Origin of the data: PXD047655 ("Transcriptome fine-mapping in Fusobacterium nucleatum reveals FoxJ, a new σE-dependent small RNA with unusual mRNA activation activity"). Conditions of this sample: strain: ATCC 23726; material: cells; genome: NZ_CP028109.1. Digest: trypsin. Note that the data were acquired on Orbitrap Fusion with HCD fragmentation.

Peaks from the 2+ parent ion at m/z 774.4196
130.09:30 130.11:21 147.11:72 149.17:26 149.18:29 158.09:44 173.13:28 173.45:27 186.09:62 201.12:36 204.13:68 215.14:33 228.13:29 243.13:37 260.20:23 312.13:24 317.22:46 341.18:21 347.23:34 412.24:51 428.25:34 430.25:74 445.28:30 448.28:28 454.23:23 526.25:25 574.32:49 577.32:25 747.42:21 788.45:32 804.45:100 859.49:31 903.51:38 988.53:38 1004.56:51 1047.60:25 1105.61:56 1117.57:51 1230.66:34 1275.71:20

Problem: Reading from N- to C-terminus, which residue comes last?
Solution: Lysine (K)

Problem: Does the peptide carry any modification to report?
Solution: No, there is none to report.

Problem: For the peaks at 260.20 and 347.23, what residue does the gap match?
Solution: Measured gap 87.03 versus residue mass 87.03: a match to serine (S).

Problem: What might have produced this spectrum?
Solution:
* NASGLTTVGGIETSIK: 0.99

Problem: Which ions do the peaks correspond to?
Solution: y8 (804.45), y1 (147.11), b2 (186.09), y11 (1105.61), y10 (1004.56), a2 (158.09), y9 (903.51), internal IE (243.13), internal TV (201.12), y3 (347.23), internal LT (215.14), y1-NH3 (130.09), internal GGI (228.13), y4 (448.28), internal TV-CO (173.13), y5 (577.32), b4-H2O (312.13), y2 (260.20), y7 (747.42), y13 (1275.71)

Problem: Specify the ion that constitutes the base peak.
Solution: The ion at m/z 804.45 is y8, corresponding to the last 8 residues (GGIETSIK), charge 1+.

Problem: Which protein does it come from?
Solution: Outer membrane autotransporter barrel domain protein (HMPREF0397_1639, D5REK4), residues 900 to 915.

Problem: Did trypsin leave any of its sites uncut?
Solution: None present.